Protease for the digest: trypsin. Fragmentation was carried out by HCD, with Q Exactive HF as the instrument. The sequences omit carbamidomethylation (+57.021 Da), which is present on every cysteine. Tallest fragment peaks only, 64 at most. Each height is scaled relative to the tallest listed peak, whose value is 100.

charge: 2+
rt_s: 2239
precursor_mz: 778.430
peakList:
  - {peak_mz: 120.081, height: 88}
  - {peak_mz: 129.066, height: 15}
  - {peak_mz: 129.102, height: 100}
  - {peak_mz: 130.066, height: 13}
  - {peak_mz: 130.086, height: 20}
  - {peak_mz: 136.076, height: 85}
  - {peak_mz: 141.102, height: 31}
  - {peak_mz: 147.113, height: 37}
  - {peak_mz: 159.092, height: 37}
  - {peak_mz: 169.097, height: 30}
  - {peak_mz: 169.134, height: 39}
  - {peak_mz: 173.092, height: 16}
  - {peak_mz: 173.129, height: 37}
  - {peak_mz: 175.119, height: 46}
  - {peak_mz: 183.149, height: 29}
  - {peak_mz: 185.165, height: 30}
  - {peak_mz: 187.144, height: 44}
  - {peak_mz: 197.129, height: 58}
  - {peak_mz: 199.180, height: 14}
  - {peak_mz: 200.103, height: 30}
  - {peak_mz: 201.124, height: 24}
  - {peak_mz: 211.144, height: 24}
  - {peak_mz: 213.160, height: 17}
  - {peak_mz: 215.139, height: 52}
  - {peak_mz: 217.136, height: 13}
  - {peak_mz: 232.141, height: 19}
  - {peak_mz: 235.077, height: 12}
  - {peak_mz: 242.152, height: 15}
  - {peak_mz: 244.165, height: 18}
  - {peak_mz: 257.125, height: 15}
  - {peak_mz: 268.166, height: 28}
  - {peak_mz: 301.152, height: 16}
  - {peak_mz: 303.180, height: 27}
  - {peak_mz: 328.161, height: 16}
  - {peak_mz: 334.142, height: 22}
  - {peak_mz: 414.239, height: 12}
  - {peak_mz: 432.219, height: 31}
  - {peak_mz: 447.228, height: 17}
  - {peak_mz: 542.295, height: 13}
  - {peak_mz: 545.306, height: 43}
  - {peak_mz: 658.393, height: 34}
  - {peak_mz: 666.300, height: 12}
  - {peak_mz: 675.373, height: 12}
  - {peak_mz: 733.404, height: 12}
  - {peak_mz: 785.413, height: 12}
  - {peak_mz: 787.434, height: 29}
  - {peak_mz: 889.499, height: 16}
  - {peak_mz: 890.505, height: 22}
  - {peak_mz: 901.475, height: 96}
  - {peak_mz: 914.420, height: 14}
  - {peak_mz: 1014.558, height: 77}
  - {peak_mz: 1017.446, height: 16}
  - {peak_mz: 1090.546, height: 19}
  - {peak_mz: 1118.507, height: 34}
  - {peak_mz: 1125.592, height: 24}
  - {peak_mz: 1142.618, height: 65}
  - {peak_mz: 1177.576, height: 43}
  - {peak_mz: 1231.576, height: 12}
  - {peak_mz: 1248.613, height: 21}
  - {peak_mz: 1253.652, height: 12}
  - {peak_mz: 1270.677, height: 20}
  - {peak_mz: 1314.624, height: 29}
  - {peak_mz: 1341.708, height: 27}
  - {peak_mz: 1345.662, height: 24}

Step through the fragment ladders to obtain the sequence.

A neutral mass of 1554.845 Da follows from the precursor at m/z 778.430 with charge 2+.

y ions: C-terminus first, starting mass water plus a proton (19.018):
y1 175.119: +156.101 = R
y2 232.141: +57.022 = G
y3 303.180: +71.039 = A
y4 432.219: +129.039 = E
y5 545.306: +113.087 = L/I
y6 658.393: +113.087 = L/I
y7 787.434: +129.041 = E
y8 901.475: +114.041 = N
y9 1014.558: +113.083 = L/I
y10 1142.618: +128.060 = Q
y11 1270.677: +128.059 = Q
y12 1341.708: +71.031 = A
Delta mass, final y ion to intact peptide (MH+): 214.14 = a mass that would fit L/I + T

From the N-terminus, the b series, with one proton (1.007) as its origin:
b2 215.139: +214.132 = a mass that would fit L/I + T
b4 414.239: +199.100 = a mass that would fit A + Q
b5 542.295: +128.056 = Q

Partial sequence: (214.132 Da)AQQLNELLEAGR. L is written for L/I.

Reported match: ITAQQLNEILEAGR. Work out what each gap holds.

The gap of 214.132 is IT, calculated 214.132.
Calculated mass 1554.837 Da; observed 1554.845 Da.

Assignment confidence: probable
Ion assignments: 175.119 -> y(1), 187.144 -> a(2), 197.129 -> b(2)-H2O, 215.139 -> b(2), 232.141 -> y(2), 268.166 -> b(3)-H2O, 301.152 -> int. TAQ, 303.180 -> y(3), 328.161 -> int. AQQ, 414.239 -> b(4), 432.219 -> y(4), 542.295 -> b(5), 545.306 -> y(5), 658.393 -> y(6), 787.434 -> y(7), 901.475 -> y(8), 1014.558 -> y(9), 1125.592 -> y(10)-NH3, 1142.618 -> y(10), 1270.677 -> y(11), 1341.708 -> y(12)